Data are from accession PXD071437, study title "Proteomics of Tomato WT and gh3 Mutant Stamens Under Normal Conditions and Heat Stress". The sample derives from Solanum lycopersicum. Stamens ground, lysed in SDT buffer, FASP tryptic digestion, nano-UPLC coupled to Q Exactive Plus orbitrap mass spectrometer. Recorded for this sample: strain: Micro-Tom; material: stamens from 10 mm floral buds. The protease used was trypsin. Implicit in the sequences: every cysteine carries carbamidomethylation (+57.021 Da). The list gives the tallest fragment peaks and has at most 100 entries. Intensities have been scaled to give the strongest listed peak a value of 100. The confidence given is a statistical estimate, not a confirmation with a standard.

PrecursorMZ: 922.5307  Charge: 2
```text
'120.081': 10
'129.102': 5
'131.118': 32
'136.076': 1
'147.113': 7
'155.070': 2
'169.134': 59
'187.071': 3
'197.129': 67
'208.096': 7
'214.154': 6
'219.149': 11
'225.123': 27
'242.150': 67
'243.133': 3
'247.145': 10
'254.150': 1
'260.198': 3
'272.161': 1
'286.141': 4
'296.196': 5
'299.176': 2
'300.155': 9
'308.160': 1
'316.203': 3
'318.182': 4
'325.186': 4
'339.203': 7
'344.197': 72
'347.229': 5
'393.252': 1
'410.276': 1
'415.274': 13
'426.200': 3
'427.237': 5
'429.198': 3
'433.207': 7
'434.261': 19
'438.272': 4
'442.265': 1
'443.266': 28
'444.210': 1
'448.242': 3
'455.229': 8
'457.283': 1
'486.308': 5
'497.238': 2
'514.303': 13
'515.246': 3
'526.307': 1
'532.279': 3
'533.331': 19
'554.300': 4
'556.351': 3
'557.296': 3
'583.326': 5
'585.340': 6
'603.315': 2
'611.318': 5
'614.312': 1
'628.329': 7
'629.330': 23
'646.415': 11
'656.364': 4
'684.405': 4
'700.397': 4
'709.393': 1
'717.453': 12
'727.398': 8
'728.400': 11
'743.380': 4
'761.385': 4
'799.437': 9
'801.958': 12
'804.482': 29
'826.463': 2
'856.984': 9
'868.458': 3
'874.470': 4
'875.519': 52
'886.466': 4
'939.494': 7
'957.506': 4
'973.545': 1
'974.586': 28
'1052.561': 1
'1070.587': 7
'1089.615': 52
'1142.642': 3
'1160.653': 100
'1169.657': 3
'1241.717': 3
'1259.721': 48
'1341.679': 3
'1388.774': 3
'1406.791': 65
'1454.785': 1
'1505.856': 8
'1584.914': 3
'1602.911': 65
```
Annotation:
- y1, 147.113
- y2, 260.198
- y3, 347.229
- y4, 434.261
- y5, 533.331
- y6, 646.415
- y7, 717.453
- y8, 804.482
- y9, 875.519
- y10, 974.586
- y11, 1089.615
- y12, 1160.653
- y13, 1259.721
- y14, 1406.791
- y15, 1505.856
- y16, 1602.911
- y16(2+), 801.958
- b2, 242.150
- b3, 339.203
- b4, 438.272
- b5, 585.340
- b6, 684.405
- y1-H2O, 129.102
- y12-H2O, 1142.642
- y13-H2O, 1241.717
- y14-H2O, 1388.774
- y17-H2O(2+), 856.984
- b2-NH3, 225.123
- a2, 214.154
- a4, 410.276
- int(PV-CO), 169.134
- int(AD), 187.071
- int(PV), 197.129
- int(VF-CO), 219.149
- int(VF), 247.145
- int(SAI-H2O), 254.150
- int(SAI), 272.161
- int(VAD), 286.141
- int(FVA), 318.182
- int(QPV), 325.186
- int(PVF), 344.197
- int(FVAD), 433.207
- int(PVFV), 443.266
- int(PVFVA), 514.303
- int(PVFVAD), 629.330
- Imm-F, 120.081
Peptide: IQPVFVADVASAIVSSLK (prob. 0.99)
Intensity explained: 81% | Protein: NAD-dependent epimerase/dehydratase domain-containing protein (LOC101245288, A0A3Q7I365) | Location: 252-269 | Neutral mass: 1843.047 Da